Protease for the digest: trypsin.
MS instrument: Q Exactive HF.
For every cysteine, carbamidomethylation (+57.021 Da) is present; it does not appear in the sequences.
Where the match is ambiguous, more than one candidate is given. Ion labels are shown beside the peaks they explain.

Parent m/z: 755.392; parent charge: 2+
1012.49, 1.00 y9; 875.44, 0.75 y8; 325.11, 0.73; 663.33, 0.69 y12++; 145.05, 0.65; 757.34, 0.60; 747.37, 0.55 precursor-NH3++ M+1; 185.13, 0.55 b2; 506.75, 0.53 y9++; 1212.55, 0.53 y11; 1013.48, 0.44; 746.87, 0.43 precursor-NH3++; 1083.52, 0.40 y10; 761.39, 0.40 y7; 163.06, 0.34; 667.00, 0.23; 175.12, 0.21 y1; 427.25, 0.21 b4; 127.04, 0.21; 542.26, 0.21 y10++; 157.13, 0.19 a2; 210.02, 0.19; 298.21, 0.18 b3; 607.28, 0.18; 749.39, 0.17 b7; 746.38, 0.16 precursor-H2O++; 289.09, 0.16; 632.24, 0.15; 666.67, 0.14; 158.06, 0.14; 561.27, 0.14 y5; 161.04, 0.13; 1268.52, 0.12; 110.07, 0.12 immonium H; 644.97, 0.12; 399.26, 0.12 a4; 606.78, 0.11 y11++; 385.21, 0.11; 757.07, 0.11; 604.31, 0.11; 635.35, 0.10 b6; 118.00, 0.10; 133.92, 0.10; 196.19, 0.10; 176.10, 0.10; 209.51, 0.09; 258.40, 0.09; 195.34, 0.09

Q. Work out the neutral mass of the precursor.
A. It comes to 1508.769 Da, via (m/z − 1.00728) × 2.

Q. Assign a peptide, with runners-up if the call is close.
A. AIIEAHNSLSNANR (99%)

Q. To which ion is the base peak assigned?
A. At m/z 1012.49: y9, corresponding to the last 9 residues (HNSLSNANR), charge 1+.

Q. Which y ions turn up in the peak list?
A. y1, y5, y7, y8, y9, y10, y11 and y12.

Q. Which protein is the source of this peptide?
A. Flotillin family inner membrane protein sll1021 (sll1021, P72929), residues 539 to 552.

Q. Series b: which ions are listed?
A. b2, b3, b4, b6 and b7.